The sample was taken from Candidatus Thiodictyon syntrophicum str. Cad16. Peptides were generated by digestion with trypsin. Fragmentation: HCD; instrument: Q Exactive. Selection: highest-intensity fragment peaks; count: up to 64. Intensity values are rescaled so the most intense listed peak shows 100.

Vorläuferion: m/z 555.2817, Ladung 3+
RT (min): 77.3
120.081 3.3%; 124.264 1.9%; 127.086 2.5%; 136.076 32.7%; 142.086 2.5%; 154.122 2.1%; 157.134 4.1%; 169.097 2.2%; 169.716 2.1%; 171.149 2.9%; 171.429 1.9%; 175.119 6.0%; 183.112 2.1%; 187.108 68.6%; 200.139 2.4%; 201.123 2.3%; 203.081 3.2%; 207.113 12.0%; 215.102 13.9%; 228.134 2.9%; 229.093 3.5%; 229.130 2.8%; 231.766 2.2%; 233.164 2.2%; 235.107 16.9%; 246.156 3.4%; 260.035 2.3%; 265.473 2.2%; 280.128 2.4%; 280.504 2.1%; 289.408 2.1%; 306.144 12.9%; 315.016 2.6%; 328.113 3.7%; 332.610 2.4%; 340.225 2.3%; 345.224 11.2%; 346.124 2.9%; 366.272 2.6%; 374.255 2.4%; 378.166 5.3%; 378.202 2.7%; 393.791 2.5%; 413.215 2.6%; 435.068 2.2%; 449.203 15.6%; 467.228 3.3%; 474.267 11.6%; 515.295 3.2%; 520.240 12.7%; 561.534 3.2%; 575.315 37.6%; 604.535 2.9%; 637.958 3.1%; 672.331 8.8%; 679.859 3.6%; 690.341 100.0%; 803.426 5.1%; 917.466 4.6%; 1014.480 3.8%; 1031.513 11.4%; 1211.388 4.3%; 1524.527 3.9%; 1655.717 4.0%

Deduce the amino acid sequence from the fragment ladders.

The precursor sits at m/z 555.2817 with charge 3+, so the neutral mass is 1662.823 Da.

y fragments, read from the C-terminus, starting with one water and one proton (19.018):
y1 175.119: +156.101 = R
y2 246.156: +71.037 = A
y3 345.224: +99.068 = V
y4 474.267: +129.043 = E
y5 575.315: +101.048 = T
y6 690.341: +115.026 = D
y7 803.426: +113.085 = L/I
y8 917.466: +114.040 = N
y9 1031.513: +114.047 = N
From the last y ion to the intact peptide (MH+): 632.32 = a stretch that the mass alone does not identify

b ions, from the N-terminus, starting at a proton (1.007):
b2 215.102: +214.095 = tentatively D + V, order unknown
b3 378.166: +163.064 = Y
b4 449.203: +71.037 = A
b5 520.240: +71.037 = A

From b 520.240, y 1031.513 and the neutral mass: 113.08 = L/I

That gives {214.095}YAALNNLDTEVAR; these steps do not settle the rest. Leu and Ile weigh the same, so both are written L.

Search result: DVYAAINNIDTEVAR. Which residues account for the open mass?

DV accounts for the 214.095 gap (calc. 214.095).
Total: 1662.821 Da calculated, 1662.823 Da from the precursor.

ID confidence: firm, 99%
Fragment ions: 136.076 (Y immonium); 175.119 (y1); 187.108 (a2); 200.139 (IN-CO internal); 207.113 (YA-CO internal); 215.102 (b2); 228.134 (IN internal); 229.093 (NN internal); 229.130 (y2-NH3); 235.107 (YA internal); 246.156 (y2); 306.144 (YAA internal); 328.113 (DTE-H2O internal); 345.224 (y3); 346.124 (DTE internal); 378.166 (b3); 413.215 (AINN internal); 449.203 (b4); 474.267 (y4); 520.240 (b5); 575.315 (y5); 672.331 (y6-H2O); 690.341 (y6); 803.426 (y7); 917.466 (y8); 1014.480 (y9-NH3); 1031.513 (y9)